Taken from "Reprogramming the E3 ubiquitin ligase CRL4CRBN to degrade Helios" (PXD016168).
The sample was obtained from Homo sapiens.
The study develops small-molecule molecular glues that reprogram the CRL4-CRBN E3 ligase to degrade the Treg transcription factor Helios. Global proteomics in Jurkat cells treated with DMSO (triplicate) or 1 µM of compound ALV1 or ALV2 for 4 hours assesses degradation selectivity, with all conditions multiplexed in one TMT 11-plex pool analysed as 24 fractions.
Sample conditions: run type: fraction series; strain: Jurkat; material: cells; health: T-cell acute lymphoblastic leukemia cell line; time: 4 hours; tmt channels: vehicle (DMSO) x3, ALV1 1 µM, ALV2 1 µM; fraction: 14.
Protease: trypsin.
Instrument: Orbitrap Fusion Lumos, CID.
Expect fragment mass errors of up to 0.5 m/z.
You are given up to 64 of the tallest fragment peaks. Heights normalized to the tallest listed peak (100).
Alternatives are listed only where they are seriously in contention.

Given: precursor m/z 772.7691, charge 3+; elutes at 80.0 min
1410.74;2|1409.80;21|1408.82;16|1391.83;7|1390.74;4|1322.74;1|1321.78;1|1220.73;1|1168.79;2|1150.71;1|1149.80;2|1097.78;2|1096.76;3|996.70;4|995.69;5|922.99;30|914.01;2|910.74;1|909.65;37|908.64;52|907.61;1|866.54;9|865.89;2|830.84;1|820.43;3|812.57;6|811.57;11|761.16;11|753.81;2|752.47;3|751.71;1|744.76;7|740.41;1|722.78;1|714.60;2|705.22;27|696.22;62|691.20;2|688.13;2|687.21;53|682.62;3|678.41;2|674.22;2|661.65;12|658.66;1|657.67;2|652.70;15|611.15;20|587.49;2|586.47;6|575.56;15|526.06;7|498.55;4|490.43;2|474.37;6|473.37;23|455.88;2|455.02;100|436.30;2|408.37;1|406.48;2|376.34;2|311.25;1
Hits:
  (tmt)-HGGVC(cam)APAAVATSPPGAIPK(tmt), probability 0.99
Mods: a TMT 6/10/11-plex tag on the N-terminus, carbamidomethylation on C5 and a TMT 6/10/11-plex tag on K20
Formula: C97[13C]8H172N26[15N]2O28S
Precursor error: +1.3 ppm
Intensity explained: 76%
Source protein: Transforming acidic coiled-coil-containing protein 3 (TACC3, Q9Y6A5)
Residues: 238-257
Taxon: Homo sapiens
Matched peaks: 376.34: y1, 455.02: b7 2+ or y7 2+, 473.37: y2, 474.37: y2 M+1, 498.55: y8 2+, 526.06: b9 2+, 575.56: b10 2+ or y10-H2O 2+, 586.47: y3, 587.49: y3 M+1, 611.15: b11 2+, 652.70: b12-H2O 2+, 661.65: b12 2+, 696.22: y13-H2O 2+ or b13-H2O 2+, 705.22: y13 2+ or b13 2+, 740.41: b5, 811.57: y6, 812.57: y6 M+1, 865.89: b17 2+, 908.64: y7, 909.65: y7 M+1, 922.99: b18 2+, 995.69: y8, 1096.76: y9, 1097.78: y9 M+1, 1220.73: b11, 1321.78: b12, 1390.74: b13-H2O, 1391.83: y13-NH3, 1408.82: b13 or y13